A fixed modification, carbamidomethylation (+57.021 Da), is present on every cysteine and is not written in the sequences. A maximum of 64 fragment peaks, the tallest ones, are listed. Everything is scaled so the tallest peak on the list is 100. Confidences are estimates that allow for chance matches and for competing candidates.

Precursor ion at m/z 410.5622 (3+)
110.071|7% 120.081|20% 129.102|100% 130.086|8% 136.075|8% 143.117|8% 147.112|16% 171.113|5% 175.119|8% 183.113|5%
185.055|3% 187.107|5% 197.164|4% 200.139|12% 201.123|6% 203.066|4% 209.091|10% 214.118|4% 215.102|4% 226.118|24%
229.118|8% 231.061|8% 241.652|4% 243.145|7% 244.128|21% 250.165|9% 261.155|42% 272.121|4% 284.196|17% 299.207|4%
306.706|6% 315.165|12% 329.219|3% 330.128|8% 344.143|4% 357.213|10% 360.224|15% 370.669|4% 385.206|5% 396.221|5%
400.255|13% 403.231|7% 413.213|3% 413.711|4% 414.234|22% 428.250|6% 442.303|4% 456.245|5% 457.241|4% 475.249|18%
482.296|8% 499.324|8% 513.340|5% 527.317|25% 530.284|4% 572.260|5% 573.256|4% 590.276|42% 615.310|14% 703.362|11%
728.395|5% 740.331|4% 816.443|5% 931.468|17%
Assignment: VAKDILDDVNK
Certainty: 0.99
Modified residues: none
Elemental formula: C53H92N14O19
Monoisotopic mass: 1228.6663 Da
Intensity explained: 69%
Backbone bonds with an ion: 9 of 10
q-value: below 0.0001
Precursor neutral mass: 1228.665 Da
Matched peaks: 129.102 is y1-18, 130.086 is y1-17, 143.117 is a2, 147.112 is y1, 171.113 is b2, 187.107 is internal-DV-28, 200.139 is internal-AK, 201.123 is internal-DI-28, 203.066 is internal-DD-28, 214.118 is internal-VN, 215.102 is internal-DV, 229.118 is internal-DI, 231.061 is internal-DD, 243.145 is y2-18, 244.128 is y2-17, 261.155 is y2, 299.207 is b3, 315.165 is internal-AKD, 330.128 is internal-DDV, 344.143 is internal-LDD, 357.213 is internal-KDI, 360.224 is y3, 396.221 is b4-18, 414.234 is b4, 428.250 is internal-AKDI, 457.241 is y4-18, 475.249 is y4, 499.324 is a5, 527.317 is b5, 530.284 is y9^2+, 573.256 is y5-17, 590.276 is y5, 703.362 is y6, 816.443 is y7, 931.468 is y8

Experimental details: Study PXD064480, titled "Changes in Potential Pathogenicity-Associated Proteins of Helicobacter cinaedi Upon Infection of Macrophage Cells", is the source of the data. The sample material stems from Helicobacter cinaedi CCUG 18818 = ATCC BAA-847. Conditions of this sample: strain: ATCC BAA-847. Cleaved with trypsin. Which instrument? Q Exactive HF.